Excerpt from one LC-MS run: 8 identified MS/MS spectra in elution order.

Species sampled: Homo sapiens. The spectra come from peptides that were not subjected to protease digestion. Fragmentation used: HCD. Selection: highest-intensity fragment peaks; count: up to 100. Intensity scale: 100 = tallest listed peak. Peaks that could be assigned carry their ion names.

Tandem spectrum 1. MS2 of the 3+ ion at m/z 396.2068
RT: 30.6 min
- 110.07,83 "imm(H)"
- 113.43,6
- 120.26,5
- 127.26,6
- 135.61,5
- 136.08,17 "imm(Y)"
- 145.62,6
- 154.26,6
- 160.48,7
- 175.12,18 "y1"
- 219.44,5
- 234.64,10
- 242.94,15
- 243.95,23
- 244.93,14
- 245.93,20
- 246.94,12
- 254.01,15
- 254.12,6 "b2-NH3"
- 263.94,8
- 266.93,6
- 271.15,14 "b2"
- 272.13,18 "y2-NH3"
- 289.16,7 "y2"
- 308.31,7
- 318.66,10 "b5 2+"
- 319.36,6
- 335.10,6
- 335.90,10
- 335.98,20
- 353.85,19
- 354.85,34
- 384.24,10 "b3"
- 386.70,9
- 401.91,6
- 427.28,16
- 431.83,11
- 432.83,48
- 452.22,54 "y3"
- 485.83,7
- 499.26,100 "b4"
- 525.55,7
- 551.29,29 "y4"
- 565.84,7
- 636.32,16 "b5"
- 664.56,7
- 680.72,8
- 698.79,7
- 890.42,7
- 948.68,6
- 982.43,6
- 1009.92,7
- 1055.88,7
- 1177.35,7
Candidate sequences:
1. RNLDHVYNR (confidence 99%)
Elemental formula: C50H79N19O15
Explained intensity: 46%
Source protein: Leukocyte antigen CD37 (CD37, P11049)
Observed mass: 1185.599 Da

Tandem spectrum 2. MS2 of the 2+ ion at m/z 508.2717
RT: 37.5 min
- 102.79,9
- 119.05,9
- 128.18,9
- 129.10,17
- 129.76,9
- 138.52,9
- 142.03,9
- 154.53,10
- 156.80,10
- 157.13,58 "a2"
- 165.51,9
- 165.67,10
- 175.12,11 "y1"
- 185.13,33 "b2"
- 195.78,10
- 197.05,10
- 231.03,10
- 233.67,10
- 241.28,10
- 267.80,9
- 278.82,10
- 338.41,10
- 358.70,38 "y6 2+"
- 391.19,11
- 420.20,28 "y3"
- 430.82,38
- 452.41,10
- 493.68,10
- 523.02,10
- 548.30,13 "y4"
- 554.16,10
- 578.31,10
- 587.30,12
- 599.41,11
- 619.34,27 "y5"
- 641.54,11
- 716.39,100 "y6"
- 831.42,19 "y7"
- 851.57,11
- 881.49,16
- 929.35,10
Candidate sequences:
1. ALDPAKMNR (confidence 99%)
Elemental formula: C42H74N14O13S
Explained intensity: 48%
Source protein: E3 ubiquitin-protein ligase RNF213 (RNF213, Q63HN8)
Observed mass: 1014.529 Da

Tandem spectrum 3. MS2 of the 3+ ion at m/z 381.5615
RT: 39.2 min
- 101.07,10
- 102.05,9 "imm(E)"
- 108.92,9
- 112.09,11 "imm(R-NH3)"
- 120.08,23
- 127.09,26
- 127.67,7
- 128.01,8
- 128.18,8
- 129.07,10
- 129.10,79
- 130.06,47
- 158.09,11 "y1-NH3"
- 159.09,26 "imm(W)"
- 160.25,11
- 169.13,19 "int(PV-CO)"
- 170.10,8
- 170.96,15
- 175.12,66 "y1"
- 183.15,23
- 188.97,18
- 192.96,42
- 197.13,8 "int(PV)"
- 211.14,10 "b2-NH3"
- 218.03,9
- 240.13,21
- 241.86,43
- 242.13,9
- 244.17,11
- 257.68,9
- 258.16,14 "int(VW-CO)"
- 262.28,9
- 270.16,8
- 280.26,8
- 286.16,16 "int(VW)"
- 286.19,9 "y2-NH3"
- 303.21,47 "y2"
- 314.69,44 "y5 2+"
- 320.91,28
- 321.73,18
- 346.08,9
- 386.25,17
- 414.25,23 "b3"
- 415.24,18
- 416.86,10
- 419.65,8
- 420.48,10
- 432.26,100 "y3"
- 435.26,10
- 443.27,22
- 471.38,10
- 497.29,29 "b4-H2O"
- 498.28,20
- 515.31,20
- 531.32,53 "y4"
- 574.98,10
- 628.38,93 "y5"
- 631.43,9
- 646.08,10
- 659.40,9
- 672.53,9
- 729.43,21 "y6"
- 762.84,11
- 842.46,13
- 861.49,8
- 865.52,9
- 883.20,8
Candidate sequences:
1. KVWTPVEKR (confidence 99%)
Elemental formula: C53H87N15O13
Explained intensity: 44%
Source protein: Protein FAM53B (FAM53B, Q14153)
Observed mass: 1141.663 Da

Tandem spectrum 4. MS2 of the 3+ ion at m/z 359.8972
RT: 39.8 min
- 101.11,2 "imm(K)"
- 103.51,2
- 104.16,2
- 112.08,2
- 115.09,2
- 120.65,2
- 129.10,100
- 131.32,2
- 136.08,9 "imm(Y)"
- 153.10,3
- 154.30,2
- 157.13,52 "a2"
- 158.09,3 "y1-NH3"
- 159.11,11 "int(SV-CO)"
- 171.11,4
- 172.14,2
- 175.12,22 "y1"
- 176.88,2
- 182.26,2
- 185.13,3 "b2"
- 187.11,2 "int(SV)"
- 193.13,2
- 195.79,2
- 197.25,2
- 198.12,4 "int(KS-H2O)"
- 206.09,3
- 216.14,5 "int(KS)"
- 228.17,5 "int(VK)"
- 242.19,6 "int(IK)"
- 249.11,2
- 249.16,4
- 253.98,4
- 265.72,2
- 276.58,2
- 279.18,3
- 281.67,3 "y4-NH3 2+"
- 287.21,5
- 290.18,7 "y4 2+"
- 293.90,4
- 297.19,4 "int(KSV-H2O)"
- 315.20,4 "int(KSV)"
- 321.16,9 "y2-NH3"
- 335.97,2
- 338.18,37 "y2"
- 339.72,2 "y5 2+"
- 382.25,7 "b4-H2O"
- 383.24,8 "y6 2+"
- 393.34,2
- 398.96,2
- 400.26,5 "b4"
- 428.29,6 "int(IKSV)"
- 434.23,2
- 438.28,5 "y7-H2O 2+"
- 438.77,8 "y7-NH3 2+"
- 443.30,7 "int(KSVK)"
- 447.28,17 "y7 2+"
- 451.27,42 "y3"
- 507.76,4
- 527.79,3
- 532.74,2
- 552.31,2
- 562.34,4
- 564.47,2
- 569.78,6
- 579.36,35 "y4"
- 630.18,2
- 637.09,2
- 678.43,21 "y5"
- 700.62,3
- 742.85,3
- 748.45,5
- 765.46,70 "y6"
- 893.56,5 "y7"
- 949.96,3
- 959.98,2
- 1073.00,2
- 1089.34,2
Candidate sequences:
1. AIKSVKIYR (confidence 99%)
Elemental formula: C50H88N14O12
Explained intensity: 66%
Source protein: Coatomer subunit beta (COPB1, P53618)
Observed mass: 1076.670 Da

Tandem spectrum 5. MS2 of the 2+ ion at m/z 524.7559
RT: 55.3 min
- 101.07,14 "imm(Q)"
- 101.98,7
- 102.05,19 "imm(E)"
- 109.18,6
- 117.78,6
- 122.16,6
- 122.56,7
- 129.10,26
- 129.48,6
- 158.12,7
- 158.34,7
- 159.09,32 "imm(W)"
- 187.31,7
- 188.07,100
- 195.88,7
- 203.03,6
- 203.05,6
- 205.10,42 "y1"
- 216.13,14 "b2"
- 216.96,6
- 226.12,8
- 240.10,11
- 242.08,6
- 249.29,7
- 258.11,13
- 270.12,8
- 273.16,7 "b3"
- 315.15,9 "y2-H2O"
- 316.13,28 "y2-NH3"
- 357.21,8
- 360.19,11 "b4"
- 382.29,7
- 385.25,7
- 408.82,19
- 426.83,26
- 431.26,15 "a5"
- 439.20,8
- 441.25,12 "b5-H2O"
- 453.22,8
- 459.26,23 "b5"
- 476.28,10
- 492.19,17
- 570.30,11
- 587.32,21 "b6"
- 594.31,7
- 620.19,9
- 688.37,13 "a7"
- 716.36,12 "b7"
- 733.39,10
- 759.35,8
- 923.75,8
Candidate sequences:
1. KSGSVQEQW (confidence 99%)
Elemental formula: C45H69N13O16
Explained intensity: 39%
Source protein: Testis-expressed protein 10 (TEX10, Q9NXF1)
Observed mass: 1047.497 Da

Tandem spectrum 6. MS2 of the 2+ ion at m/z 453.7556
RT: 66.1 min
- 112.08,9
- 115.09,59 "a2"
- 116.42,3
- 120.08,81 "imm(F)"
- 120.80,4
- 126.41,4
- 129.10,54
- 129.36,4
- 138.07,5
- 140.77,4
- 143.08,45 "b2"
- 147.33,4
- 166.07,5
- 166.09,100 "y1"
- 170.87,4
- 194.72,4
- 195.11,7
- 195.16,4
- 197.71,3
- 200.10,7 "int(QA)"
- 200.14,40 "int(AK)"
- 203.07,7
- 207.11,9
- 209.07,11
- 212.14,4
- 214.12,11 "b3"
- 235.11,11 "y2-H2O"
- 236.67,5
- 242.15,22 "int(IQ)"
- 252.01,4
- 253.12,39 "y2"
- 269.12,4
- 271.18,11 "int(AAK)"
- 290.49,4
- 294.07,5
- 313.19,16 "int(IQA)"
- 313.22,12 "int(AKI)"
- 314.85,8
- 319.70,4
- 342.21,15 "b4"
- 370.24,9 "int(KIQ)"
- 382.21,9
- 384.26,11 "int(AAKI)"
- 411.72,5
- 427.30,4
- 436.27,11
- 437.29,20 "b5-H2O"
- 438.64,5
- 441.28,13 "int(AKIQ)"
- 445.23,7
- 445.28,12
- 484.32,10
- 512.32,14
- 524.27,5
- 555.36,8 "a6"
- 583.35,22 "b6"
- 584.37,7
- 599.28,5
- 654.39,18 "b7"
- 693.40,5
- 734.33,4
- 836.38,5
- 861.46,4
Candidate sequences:
1. AAAKIQASF (confidence 99%)
Elemental formula: C41H67N11O12
Explained intensity: 66%
Source protein: Neurogranin (NRGN, Q92686)
Observed mass: 905.497 Da

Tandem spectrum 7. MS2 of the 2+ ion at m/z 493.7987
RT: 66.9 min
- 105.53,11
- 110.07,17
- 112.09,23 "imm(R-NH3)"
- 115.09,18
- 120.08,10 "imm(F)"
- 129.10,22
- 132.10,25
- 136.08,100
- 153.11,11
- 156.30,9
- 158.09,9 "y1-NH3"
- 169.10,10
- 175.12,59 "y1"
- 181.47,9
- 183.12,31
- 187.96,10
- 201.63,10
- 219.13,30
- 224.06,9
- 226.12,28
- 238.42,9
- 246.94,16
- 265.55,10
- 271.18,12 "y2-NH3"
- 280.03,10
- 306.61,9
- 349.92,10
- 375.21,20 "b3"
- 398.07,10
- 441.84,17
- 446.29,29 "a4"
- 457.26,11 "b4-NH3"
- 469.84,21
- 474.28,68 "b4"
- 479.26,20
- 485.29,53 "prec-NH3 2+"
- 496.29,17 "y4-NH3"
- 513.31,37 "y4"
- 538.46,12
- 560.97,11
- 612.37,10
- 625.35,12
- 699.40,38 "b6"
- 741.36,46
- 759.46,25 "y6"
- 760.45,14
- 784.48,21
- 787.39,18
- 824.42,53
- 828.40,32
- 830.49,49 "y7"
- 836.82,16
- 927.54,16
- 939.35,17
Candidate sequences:
1. RAFVPQLR (confidence 98%)
Elemental formula: C45H75N15O10
Explained intensity: 38%
Source protein: SWI/SNF-related matrix-associated actin-dependent regulator of chromatin subfamily A member 4 (SMARCA4, P51532)
Observed mass: 985.583 Da

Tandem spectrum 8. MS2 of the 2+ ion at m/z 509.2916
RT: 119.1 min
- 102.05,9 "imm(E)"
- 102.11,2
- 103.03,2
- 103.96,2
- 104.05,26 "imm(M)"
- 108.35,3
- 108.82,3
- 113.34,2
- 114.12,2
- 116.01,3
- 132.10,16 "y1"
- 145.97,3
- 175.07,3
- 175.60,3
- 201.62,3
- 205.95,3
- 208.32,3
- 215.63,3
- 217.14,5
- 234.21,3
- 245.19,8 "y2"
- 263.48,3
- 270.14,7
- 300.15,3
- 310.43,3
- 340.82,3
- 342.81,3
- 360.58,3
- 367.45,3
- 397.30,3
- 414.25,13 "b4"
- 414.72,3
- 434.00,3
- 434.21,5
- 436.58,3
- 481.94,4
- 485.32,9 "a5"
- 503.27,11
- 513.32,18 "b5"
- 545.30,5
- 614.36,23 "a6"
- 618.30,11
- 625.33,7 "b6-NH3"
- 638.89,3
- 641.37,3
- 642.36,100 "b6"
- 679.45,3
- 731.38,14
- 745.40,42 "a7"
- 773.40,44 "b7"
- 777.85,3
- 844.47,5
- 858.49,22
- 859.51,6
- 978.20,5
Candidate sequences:
1. RSAVVEMLI (confidence 99%)
Elemental formula: C44H80N12O13S
Explained intensity: 63%
Source protein: Scaffold protein ILK (ILK, Q13418)
Observed mass: 1016.569 Da